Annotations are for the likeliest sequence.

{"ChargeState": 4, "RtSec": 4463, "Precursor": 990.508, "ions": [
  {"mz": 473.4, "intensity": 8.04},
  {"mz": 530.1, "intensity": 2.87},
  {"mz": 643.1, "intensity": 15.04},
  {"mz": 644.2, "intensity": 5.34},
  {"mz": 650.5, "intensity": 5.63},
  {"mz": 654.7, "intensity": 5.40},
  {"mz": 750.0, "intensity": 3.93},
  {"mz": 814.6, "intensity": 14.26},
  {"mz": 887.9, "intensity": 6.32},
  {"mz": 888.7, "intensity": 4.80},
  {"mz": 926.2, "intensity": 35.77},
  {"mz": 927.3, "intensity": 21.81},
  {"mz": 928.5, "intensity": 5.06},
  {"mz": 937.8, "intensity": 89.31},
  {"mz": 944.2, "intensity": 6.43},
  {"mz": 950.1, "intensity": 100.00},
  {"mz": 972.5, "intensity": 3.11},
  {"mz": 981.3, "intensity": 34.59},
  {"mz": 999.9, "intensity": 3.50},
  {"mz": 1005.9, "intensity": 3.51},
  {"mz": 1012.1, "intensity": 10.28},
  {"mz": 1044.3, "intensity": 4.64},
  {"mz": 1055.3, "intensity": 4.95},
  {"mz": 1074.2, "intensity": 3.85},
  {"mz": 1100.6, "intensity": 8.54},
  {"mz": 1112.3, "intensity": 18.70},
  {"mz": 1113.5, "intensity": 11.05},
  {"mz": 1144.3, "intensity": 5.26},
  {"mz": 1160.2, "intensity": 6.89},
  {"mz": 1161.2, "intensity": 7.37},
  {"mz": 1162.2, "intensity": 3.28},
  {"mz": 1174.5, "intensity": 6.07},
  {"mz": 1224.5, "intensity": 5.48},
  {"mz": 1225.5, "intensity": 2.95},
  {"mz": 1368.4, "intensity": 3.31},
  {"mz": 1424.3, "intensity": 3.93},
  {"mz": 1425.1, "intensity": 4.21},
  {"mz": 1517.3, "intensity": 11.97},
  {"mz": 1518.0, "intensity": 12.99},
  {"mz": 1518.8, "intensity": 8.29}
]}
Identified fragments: 530.1 -> y4 | 643.1 -> y5 +L | 926.2 -> y8 +PSV | 1055.3 -> y9 +E | 1112.3 -> y10 +G | 999.9 -> y18^2+ | 473.4 -> b5^2+ | 750.0 -> b12^2+ | 814.6 -> b13^2+ +E | 887.9 -> b14^2+ +F | 937.8 -> b15^2+ +V | 981.3 -> b16^2+ +S | 1224.5 -> b20^2+ | 1424.3 -> b24^2+ | 1517.3 -> b26^2+ +GE | 1100.6 -> b18-18^2+ | 644.2 -> y5 iso1 | 927.3 -> y8 iso1 | 1113.5 -> y10 iso1
Peptide matches:
- [TMT6plex]-SATVK[TMT6plex]PGTVGAAEFVSPC[Carbamidomethyl]ETGDNIGEPSVLEEPR	fairly confident
Modified residues: a TMT 6/10/11-plex tag on the N-terminus, a TMT 6/10/11-plex tag on K5 and carbamidomethylation on C18 | Calculated mass: 3958.0036 Da | Explained intensity: 59% | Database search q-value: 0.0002 | Neutral mass: 3958.003 Da | Stretches of unproven order: S1-K5, P6-A12, P17-T20, G21-I24, P27-V29, E31-R34

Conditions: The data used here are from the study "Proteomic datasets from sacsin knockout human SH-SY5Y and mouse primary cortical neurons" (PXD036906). Taxonomy: Mus musculus. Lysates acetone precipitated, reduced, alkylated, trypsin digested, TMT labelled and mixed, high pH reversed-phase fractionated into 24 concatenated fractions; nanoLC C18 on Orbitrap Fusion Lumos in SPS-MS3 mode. Protein cleavage by trypsin. Spectra were acquired by CID fragmentation. Fragment tolerance: 0.5 m/z.